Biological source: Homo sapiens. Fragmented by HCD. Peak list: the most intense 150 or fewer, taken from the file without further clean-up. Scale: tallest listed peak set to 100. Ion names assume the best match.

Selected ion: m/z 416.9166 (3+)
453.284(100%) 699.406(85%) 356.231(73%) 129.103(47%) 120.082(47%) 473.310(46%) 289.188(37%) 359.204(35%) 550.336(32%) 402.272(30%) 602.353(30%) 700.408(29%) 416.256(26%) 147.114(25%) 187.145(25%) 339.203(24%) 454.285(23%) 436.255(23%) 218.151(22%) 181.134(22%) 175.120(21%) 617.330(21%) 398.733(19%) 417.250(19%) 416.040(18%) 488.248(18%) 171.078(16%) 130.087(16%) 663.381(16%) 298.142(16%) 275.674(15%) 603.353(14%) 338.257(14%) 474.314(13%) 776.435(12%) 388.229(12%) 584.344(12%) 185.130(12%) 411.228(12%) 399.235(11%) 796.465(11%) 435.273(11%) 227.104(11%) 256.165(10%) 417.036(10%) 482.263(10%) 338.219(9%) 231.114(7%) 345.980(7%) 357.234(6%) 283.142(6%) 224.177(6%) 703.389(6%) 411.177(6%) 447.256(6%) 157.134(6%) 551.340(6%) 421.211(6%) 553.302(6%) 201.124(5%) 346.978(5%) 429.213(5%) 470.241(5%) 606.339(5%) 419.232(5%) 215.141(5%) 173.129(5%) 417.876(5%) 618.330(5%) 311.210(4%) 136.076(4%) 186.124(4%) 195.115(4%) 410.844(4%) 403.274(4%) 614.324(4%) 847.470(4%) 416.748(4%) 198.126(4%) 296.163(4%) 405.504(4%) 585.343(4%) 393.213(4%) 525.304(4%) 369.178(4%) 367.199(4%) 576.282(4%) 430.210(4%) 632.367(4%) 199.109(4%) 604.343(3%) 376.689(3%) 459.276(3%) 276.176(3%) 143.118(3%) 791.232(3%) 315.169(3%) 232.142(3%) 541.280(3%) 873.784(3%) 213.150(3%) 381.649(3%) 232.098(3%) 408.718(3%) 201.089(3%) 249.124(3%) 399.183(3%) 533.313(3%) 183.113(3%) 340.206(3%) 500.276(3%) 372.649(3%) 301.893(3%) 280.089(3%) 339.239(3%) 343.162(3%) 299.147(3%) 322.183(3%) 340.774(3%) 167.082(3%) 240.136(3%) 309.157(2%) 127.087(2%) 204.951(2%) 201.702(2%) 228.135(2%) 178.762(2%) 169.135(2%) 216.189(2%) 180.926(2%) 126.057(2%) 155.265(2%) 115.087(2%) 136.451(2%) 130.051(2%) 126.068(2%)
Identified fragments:
y1 +K 147.114
y2 +A 218.151
y3 +A 289.188
y4 +L 402.272
y5 +A 473.310
y6 +E 602.353
y7 +P 699.406
y8 +P 796.465
y8++ 398.733
y9++ +P 447.256
b3 +KLN 356.231
b4 +P 453.284
b5 +P 550.336
b5++ 275.674
b7 +PE 776.435
b8 +A 847.470
y1-H2O 129.103
y1-NH3 130.087
y2-NH3 201.124
y6-H2O 584.344
b2-H2O 224.177
b3-H2O 338.219
b3-NH3 339.203
b4-H2O 435.273
b4-NH3 436.255
b5-NH3 533.313
int(AL-CO) 157.134
int(AL) 185.130
int(PP) 195.115
int(PE-CO) 199.109
int(EA) 201.089
int(PE) 227.104
int(LN) 228.135
int(ALA) 256.165
int(PEA) 298.142
int(NPP) 309.157
int(PEAL) 411.228
int(PPPE) 421.211
int(PEALA) 482.263
int(PEALAA) 553.302
b5++ isotope 276.176
int(PEA) isotope 299.147
b3-NH3 isotope 340.206
b3 isotope 357.234
y8++ isotope 399.235
y4 isotope 403.274
b4 isotope 454.285
y5 isotope 474.314
b5 isotope 551.340
y6-H2O isotope 585.343
y6 isotope 603.353
y7 isotope 700.408
Hits:
#1 KLNPPPEALAAK	99%
Error: +3.4 ppm
Backbone bonds with an ion: 9 of 11
Order not fixed by the main ion series: K1-N3